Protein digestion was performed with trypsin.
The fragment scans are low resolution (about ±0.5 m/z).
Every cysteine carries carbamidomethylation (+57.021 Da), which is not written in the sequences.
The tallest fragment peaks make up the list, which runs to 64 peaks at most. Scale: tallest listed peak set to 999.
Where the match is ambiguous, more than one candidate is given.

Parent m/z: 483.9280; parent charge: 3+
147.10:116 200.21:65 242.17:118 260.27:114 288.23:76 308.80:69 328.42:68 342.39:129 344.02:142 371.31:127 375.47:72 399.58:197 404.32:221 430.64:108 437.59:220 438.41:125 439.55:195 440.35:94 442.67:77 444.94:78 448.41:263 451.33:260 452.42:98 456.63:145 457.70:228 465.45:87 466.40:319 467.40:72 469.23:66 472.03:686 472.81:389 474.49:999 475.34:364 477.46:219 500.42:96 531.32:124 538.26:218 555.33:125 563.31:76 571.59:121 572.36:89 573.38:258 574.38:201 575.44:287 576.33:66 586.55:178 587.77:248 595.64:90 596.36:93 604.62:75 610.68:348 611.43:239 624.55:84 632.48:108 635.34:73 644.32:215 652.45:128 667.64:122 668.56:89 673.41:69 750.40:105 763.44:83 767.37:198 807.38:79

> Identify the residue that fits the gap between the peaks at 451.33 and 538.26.
The separation is 86.93, consistent with serine (S) at residue mass 87.03.

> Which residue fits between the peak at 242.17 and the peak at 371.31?
The spacing comes out at 129.14. That corresponds to glutamate (E), residue mass 129.04.

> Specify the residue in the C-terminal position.
R, arginine.

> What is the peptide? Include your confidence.
LKEIAQDNSYLR, 0.99

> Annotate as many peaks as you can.
242.17 [b2], 288.23 [y2], 342.39 [b6(2+)], 371.31 [b3], 451.33 [y3], 452.42 [y3 iso1], 466.40 [b4-18], 467.40 [b4-18 iso1], 500.42 [b9(2+)], 538.26 [y4], 555.33 [b5], 635.34 [y5-17], 652.45 [y5], 767.37 [y6]

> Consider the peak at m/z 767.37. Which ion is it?
The peak at m/z 767.37 is y6: the last 6 residues (DNSYLR), charge 1+.

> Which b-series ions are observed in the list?
b2, b3, b5, b6 and b9.

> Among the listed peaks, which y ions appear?
y2, y3, y4, y5 and y6.